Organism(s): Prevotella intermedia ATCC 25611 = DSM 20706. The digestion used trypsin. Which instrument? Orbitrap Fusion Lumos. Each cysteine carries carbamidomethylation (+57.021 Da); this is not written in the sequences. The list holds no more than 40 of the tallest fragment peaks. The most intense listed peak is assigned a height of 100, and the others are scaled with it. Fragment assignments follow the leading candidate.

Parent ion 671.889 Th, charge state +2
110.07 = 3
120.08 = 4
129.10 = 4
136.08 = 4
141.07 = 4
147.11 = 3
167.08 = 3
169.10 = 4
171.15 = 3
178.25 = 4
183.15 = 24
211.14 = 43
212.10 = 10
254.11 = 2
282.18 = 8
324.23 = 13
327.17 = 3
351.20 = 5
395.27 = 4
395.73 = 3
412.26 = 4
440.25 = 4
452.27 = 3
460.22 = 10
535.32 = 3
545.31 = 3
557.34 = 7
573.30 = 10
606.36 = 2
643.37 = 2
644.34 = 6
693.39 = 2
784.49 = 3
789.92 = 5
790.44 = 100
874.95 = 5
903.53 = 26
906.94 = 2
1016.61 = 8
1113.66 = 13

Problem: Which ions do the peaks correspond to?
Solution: 120.08 -> Imm-F; 129.10 -> y1-18; 141.07 -> b2-18; 147.11 -> y1; 169.10 -> internal AP; 183.15 -> internal PI-28; 211.14 -> internal PI; 212.10 -> b3-18; 282.18 -> internal API; 324.23 -> internal PII; 327.17 -> b4; 395.27 -> internal APII; 395.73 -> y7^2; 412.26 -> a5; 440.25 -> b5; 452.27 -> y8^2; 460.22 -> internal PSFQ; 535.32 -> b6-18; 557.34 -> y10^2; 573.30 -> internal PSFQI; 606.36 -> y5; 644.34 -> internal PSFQIA; 693.39 -> y6; 790.44 -> y7; 903.53 -> y8; 1016.61 -> y9; 1113.66 -> y10

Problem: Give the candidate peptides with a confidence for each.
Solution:
1. ASAPIIPSFQIAK (prob. 99%)

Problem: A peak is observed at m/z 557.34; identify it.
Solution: m/z 557.34: y10^2, the last 10 residues (PIIPSFQIAK), charge 2+.